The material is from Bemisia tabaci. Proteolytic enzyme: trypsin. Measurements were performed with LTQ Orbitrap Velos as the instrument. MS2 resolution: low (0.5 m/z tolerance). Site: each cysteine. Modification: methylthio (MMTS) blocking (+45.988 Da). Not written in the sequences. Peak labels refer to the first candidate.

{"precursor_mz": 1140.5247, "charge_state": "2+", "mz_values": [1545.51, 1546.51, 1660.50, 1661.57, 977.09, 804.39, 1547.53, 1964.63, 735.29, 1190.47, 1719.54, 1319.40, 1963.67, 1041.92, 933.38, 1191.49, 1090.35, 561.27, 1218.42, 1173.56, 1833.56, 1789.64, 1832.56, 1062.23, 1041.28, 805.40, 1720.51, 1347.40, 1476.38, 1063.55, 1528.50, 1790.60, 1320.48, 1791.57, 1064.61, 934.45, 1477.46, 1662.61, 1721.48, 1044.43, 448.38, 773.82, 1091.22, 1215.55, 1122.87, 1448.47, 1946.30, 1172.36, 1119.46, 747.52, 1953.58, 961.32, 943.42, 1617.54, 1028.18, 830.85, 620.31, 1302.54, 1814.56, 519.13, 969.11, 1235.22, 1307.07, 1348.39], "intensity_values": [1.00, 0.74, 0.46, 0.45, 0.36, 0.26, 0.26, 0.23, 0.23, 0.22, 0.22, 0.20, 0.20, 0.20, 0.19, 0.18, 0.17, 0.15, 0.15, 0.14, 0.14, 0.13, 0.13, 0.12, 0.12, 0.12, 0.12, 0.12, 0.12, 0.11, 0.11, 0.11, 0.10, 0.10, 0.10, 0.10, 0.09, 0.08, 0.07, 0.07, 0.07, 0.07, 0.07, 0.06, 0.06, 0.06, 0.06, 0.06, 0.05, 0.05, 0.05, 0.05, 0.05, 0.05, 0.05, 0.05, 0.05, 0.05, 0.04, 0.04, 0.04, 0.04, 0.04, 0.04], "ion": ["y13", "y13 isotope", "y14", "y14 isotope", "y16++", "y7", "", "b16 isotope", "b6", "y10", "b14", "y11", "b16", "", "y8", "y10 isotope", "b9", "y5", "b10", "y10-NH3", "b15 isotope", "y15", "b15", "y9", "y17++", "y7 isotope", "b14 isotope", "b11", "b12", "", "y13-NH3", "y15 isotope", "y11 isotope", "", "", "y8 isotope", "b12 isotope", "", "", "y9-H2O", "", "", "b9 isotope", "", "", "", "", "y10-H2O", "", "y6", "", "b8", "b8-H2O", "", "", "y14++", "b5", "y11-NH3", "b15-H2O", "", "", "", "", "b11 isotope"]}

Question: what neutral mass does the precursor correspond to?
Take the m/z, subtract 1.00728, multiply what remains by 2, and you get 2279.035 Da.

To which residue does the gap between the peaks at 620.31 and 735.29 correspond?
The two peaks differ by 114.98; this matches aspartate (D), residue mass 115.03.

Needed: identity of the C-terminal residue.
Lysine, symbol K.

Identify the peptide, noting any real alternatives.
VVEYEDPEEQEEGWLMGIK (confident, 99%)

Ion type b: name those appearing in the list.
b5, b6, b8, b9, b10, b11, b12, b14, b15 and b16.

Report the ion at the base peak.
Assignment for m/z 1545.51: y13, i.e. the last 13 residues (PEEQEEGWLMGIK), charge 1+.